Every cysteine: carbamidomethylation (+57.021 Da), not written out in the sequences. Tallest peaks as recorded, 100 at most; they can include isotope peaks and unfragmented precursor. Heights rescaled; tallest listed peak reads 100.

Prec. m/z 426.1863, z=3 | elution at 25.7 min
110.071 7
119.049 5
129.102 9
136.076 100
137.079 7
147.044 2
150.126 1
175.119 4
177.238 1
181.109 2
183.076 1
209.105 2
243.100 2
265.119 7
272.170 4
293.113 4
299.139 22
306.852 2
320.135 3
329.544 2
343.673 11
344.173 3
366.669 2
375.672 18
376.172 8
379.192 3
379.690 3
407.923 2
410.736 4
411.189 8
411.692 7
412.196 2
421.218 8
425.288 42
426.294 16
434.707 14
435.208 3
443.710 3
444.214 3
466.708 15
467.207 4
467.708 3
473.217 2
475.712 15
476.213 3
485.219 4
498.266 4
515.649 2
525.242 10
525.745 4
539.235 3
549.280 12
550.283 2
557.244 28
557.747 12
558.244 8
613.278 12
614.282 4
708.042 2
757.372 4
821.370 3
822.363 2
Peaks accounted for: 175.12 = y1 +R, 485.22 = y3 +M(ox)Y, 613.28 = y4 +Q, 375.67 = y5 2+ +H, 821.37 = y6 +A, 411.19 = y6 2+, 475.71 = y7 2+ +E, 557.24 = y8 2+ +Y, 421.22 = y3-CH4SO, 467.21 = y3-H2O, 549.28 = y4-CH4SO, 343.67 = y5-CH4SO 2+, 757.37 = y6-CH4SO, 379.19 = y6-CH4SO 2+, 443.71 = y7-CH4SO 2+, 466.71 = y7-H2O 2+, 525.24 = y8-CH4SO 2+, 299.14 = a2, 181.11 = internal AH-CO, 209.11 = internal AH, 265.12 = internal YE-CO, 293.11 = internal YE, 110.07 = immonium H, 136.08 = immonium Y, 137.08 = immonium Y isotope, 344.17 = y5-CH4SO 2+ isotope, 376.17 = y5 2+ isotope, 379.69 = y6-CH4SO 2+ isotope, 411.69 = y6 2+ isotope, 412.20 = y6 2+ 2nd isotope, 476.21 = y7 2+ isotope, 525.75 = y8-CH4SO 2+ isotope, 550.28 = y4-CH4SO isotope, 557.75 = y8 2+ isotope, 558.24 = y8 2+ 2nd isotope, 614.28 = y4 isotope
Match: YYEAHQM(ox)YR
Assignment confidence: very high, 99%
Competing matches: n/a
Mods: oxidation on M7
Monoisotopic mass: 1275.5343 Da
Precursor error: +2.2 ppm
Intensity explained: 73%
Observed mass: 1275.537 Da
Residues whose order the peaks leave open: M7-Y8

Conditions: Source species: Homo sapiens. Ions fragmented via HCD.